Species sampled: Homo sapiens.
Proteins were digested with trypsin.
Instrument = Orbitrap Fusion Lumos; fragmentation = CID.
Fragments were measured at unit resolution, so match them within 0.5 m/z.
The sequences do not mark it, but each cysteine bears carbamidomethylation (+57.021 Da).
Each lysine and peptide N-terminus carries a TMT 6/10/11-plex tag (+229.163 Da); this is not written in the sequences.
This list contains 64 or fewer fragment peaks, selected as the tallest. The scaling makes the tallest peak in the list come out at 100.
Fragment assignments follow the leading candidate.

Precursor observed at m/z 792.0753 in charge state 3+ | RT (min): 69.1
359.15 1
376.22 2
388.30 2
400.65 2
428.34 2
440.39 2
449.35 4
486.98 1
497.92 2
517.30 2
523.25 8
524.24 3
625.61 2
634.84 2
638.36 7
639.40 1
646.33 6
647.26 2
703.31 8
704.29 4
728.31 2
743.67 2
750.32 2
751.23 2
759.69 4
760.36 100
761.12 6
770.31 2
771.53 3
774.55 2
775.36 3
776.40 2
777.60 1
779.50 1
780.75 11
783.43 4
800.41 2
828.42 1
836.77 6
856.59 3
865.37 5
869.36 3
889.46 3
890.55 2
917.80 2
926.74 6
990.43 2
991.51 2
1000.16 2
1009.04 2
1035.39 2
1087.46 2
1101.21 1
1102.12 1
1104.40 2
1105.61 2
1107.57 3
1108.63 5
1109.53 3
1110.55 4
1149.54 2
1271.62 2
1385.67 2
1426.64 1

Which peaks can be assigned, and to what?
376.22 (y1), 523.25 (y2), 638.36 (y3), 775.36 (y4), 889.46 (y5), 646.33 (b4), 703.31 (b5), 1107.57 (b9), 524.24 (y2+i), 639.40 (y3+i), 647.26 (b4+i), 704.29 (b5+i), 890.55 (y5+i)

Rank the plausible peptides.
ESAEGPPPLYNTNHDFK (0.99)

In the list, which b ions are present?
b4, b5 and b9.

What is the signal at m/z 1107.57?
The ion b9 accounts for m/z 1107.57: the first 9 residues (ESAEGPPPL), charge 1+.